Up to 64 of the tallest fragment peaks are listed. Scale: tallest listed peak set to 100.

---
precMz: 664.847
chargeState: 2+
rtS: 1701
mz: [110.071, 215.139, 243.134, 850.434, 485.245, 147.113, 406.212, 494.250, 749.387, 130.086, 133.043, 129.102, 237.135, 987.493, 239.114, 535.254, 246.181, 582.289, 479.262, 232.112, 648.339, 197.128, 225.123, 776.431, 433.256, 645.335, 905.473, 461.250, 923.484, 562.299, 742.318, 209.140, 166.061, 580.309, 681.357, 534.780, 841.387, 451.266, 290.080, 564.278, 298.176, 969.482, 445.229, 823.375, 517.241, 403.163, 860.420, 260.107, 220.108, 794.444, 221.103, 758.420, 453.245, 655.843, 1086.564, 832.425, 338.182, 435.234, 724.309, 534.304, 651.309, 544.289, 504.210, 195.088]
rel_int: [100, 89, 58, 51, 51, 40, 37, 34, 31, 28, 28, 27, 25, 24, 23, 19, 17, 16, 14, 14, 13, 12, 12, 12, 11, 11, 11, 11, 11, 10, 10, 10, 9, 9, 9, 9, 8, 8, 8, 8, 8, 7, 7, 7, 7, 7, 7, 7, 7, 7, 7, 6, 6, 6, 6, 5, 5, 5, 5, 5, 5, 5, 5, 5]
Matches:
1. ELVHTTLEC[Carbamidomethyl]VK, probability 99%
Mods: carbamidomethylation on C9; Calculated mass: 1327.6806 Da; Matched intensity: 86%; Order not shown by the fragments: E1-L2
Peak annotations: y1 147.113, y2 246.181, y3 406.212, y4 535.254, y5 648.339, y6 749.387, y7 850.434, y8 987.493, y8 2+ 494.250, y9 1086.564, b2 243.134, b4 479.262, b5 580.309, b6 681.357, b7 794.444, b8 923.484, y1-H2O 129.102, y1-NH3 130.086, y4-H2O 517.241, y7-H2O 832.425, y8-H2O 969.482, y8-H2O 2+ 485.245, y9-H2O 2+ 534.780, b2-H2O 225.123, b4-H2O 461.250, b5-H2O 562.299, b7-H2O 776.431, b8-H2O 905.473, a2 215.139, a4 451.266, p-H2O 2+ 655.843, internal-VH-CO 209.140, internal-HT-H2O 221.103, internal-C[Carbamidomethyl]V-CO 232.112, internal-VH 237.135, internal-HT 239.114, internal-C[Carbamidomethyl]V 260.107, internal-EC[Carbamidomethyl] 290.080, internal-VHT 338.182, internal-LEC[Carbamidomethyl] 403.163, internal-TTLE 445.229, internal-HTTL 453.245, internal-TLEC[Carbamidomethyl] 504.210, imm(H) 110.071, imm(C(cam)) 133.043

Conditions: Experimental condition: run type: standard. The fragmentation method was HCD. These are synthetic peptides, not a digest.